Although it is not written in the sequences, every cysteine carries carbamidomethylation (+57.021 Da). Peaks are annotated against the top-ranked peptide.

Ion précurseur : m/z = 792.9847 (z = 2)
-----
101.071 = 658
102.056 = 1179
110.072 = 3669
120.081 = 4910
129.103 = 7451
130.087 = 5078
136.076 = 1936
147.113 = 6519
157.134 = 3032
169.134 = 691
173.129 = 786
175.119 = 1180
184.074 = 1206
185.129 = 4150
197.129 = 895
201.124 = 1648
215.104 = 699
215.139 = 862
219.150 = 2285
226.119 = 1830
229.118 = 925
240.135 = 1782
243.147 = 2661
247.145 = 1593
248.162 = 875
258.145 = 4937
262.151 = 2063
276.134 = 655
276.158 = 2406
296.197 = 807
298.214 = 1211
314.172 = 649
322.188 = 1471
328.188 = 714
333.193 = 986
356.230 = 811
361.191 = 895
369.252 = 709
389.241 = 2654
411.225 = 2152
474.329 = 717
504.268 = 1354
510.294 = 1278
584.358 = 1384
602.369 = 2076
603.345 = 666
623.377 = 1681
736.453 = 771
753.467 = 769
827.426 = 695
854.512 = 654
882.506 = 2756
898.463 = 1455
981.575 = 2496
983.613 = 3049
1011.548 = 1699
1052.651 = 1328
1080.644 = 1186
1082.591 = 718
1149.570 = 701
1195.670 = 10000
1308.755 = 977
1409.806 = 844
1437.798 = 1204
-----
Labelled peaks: 147.113 y1 +K, 248.162 y2 +T, 474.329 y4 +LL, 983.613 y9, 247.145 b2 +FV, 361.191 b3 +N, 602.369 b5 +KL, 129.103 y1-H2O, 130.087 y1-NH3, 584.358 b5-H2O, 219.150 a2, 333.193 a3, 296.197 internal PVV, 314.172 internal VVD, 328.188 internal DVL, 356.230 internal NKL, 411.225 internal PVVD, 510.294 internal PVVDV, 623.377 internal PVVDVL, 120.081 Imm-F
Peptide matches:
1. FVNKLPVVDVLLTK, 90%
Modified residues: none
Calculated mass: 1583.9651 Da
Explained intensity: 38%
Bond coverage: 6 of 13
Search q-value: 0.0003
Taxon: Neurospora crassa

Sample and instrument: The sample derives from Neurospora crassa. Conditions of this sample: strain: FGSC 2489; genotype: wild type; medium: Vogel's salts, pre-grown on 2% sucrose; treatment: D-galacturonic acid + L-rhamnose; dose: 1 mM each; time: 2 minute. The protease here was trypsin. Tandem mass spectra were obtained on Q Exactive.